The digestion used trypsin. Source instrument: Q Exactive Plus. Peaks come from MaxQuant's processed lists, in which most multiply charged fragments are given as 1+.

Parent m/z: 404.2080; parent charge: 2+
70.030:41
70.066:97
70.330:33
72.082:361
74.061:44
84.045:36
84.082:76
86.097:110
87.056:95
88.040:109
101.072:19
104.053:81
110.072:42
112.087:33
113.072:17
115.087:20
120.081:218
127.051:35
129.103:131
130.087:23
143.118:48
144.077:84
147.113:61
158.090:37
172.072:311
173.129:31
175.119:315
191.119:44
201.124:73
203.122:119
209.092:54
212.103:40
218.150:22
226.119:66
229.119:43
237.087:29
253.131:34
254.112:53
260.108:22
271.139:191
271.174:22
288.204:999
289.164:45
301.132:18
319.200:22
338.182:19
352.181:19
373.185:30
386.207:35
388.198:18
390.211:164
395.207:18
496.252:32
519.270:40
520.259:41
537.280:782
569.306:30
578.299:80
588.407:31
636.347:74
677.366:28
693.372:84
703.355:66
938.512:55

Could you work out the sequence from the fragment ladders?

The precursor, m/z 404.2080 with charge state 2+, has neutral mass 806.401 Da.

y series read C-terminus first; origin at water plus a proton (19.018):
y1 175.119: +156.101 = R
y2 289.164: +114.045 = N
y3 390.211: +101.047 = T
y4 537.280: +147.069 = F
y5 636.347: +99.067 = V
y6 693.372: +57.025 = G
Final y -> MH+: 114.04 = N

b ions read from the N-terminal end; the starting point is a proton (1.007):
b2 172.072: +171.065 = perhaps G + N (order unknown)
b3 271.139: +99.067 = V

The matched sequence, NGVFTNR, has a theoretical mass of 806.404 Da.

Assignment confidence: 99%
Fragment annotation:
ion	m/z
Imm-V	72.082
Imm-T	74.061
a1	87.056
Imm-R-NH3	112.087
Imm-F	120.081
a2	144.077
y1-NH3	158.090
b2	172.072
y1	175.119
b3-H2O	253.131
b3-NH3	254.112
b3	271.139
y2	289.164
y6-H2O^2	338.182
y3-NH3	373.185
y3	390.211
prec-H2O^2	395.207
y4-H2O	519.270
y4	537.280
y5	636.347
y6	693.372